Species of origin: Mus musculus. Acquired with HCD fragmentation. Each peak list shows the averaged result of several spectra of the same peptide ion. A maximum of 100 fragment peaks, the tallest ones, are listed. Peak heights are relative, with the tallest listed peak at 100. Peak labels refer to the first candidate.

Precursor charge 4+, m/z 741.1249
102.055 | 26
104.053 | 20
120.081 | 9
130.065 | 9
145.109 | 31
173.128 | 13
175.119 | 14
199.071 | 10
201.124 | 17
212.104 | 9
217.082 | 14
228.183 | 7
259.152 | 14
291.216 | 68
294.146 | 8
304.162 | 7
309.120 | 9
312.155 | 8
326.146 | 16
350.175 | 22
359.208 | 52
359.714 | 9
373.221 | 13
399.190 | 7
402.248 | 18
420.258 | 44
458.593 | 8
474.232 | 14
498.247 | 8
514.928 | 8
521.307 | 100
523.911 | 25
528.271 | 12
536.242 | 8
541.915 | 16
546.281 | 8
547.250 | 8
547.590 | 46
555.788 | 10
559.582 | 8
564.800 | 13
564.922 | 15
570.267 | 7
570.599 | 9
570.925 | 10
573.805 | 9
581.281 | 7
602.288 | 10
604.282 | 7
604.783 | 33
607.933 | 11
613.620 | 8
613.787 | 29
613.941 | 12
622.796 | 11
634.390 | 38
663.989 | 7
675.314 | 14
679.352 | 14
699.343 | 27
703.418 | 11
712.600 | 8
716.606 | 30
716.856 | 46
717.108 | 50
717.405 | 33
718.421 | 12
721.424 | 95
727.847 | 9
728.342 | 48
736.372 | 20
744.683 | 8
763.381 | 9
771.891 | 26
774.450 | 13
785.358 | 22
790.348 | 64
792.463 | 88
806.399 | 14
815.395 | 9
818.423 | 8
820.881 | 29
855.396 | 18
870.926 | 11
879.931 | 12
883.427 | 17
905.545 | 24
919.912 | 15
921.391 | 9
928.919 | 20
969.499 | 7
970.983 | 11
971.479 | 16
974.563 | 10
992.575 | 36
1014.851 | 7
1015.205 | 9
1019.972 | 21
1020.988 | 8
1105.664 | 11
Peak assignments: 291.22 y1 +K(+144.10), 420.26 y2 +E, 521.31 y3 +T, 634.39 y4 +L, 721.42 y5 +S, 792.46 y6 +A, 905.55 y7 +L, 992.58 y8 +S, 1105.66 y9 +L, 815.40 b5, 622.80 b10(2+), 728.34 b12(2+) +PN, 785.36 b13(2+) +N, 820.88 b14(2+) +A, 928.92 b16(2+) +SE, 402.25 y2-H2O, 703.42 y5-H2O, 774.45 y6-H2O, 974.56 y8-H2O, 359.21 b5-H3PO4(2+), 399.19 b5-H2O(2+), 498.25 b7-H2O(2+), 570.27 b9-H2O(2+), 573.81 b10-H3PO4(2+), 613.79 b10-H2O(2+), 679.35 b12-H3PO4(2+), 736.37 b13-H3PO4(2+), 771.89 b14-H3PO4(2+), 855.40 b15-H2O(2+), 879.93 b16-H3PO4(2+), 919.91 b16-H2O(2+), 1019.97 b18-H2O(2+), 173.13 int. LS-CO, 199.07 int. SE-H2O, 201.12 int. LS, 212.10 int. PN, 217.08 int. SE, 326.15 int. PNN, 102.06 immonium E, 145.11 intact tag, 359.71 b5-H3PO4(2+)+i
Rank 1: (+144.10)-SSK(+144.10)GS(+79.97)PTGSSPNNASELSLASLTEK(+144.10) [75%]; or (+144.10)-S(+79.97)SK(+144.10)GSPTGSSPNNASELSLASLTEK(+144.10) [10%]; or (+144.10)-SS(+79.97)K(+144.10)GSPTGSSPNNASELSLASLTEK(+144.10) [5%]
From protein: Cytospin-B (Specc1, Q5SXY1)
Protein positions: 351-375
Taxon: Mus musculus